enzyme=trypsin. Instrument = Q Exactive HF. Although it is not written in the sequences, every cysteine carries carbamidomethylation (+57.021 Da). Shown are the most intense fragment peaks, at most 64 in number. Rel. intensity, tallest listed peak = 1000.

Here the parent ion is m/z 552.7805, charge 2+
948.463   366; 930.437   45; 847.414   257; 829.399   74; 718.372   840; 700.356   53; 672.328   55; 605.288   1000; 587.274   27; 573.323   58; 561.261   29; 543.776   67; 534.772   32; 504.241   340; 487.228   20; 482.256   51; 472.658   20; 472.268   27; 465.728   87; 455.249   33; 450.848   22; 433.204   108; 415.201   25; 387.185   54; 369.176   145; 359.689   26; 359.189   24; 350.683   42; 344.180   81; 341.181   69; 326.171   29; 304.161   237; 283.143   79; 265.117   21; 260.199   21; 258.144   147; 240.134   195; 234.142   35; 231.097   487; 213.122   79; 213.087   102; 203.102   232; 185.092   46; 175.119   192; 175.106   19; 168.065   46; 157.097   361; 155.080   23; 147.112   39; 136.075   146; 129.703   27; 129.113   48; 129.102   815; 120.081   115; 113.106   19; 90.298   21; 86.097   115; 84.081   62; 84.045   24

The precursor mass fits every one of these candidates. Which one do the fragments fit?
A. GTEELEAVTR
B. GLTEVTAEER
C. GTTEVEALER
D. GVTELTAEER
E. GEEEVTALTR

It is D, GVTELTAEER. How many b and y ions match? 3 for A, 6 for B, 3 for C, 13 for D and 3 for E.

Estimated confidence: 0.99
Explained peaks: 84.045: imm E-H2O, 86.097: imm L/I, 129.102: a2, 129.113: imm R, 157.097: b2, 175.119: y1, 203.102: int TE-CO, 213.087: int TE-H2O, 231.097: int TE, 240.134: b3-H2O, 258.144: b3, 304.161: y2, 326.171: int TEL-H2O, 344.180: int TEL, 350.683: y6-H2O++, 359.189: a4, 359.689: y6++, 369.176: b4-H2O, 387.185: b4, 433.204: y3, 465.728: y8-H2O++, 482.256: b5-H2O, 504.241: y4, 543.776: prec-H2O++, 587.274: y5-H2O, 605.288: y5, 700.356: y6-H2O, 718.372: y6, 829.399: y7-H2O, 847.414: y7, 930.437: b9, 948.463: y8